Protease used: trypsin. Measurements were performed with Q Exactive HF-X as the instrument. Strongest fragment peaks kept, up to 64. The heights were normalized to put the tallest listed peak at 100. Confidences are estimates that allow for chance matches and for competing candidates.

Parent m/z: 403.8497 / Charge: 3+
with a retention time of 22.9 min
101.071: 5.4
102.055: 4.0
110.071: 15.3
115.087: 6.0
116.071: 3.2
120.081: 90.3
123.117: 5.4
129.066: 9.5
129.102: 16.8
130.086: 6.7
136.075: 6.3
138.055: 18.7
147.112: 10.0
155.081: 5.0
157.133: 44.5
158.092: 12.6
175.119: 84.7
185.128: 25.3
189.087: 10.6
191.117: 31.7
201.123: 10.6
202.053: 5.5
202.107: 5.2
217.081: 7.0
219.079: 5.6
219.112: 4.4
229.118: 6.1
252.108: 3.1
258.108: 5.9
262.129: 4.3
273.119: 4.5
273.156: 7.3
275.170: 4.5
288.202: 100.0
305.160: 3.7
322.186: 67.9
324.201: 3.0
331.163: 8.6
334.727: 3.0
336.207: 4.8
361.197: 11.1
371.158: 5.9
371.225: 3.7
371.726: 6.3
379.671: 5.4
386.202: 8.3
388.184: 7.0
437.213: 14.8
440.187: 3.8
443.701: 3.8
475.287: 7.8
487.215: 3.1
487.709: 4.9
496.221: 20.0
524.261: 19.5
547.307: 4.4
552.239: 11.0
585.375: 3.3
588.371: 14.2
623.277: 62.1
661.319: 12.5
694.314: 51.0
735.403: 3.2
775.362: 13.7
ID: AFSENHYWR
P(correct): 90%
Close rivals: n/a
Modifications: none
Theoretical neutral mass: 1208.5363 Da
Precursor error: -7.5 ppm
Intensity explained: 37%
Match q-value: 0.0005
Observed mass: 1208.527 Da
Annotation: 175.119: y1 | 361.197: y2 | 524.261: y3 | 661.319: y4 | 331.163: y4++ | 775.362: y5 | 388.184: y5++ | 496.221: y7++ | 219.112: b2 | 158.092: y1-NH3 | 379.671: y5-NH3++ | 443.701: y6-H2O++ | 487.215: y7-H2O++ | 487.709: y7-NH3++ | 191.117: a2 | 102.055: E immonium | 110.071: H immonium | 120.081: F immonium | 136.075: Y immonium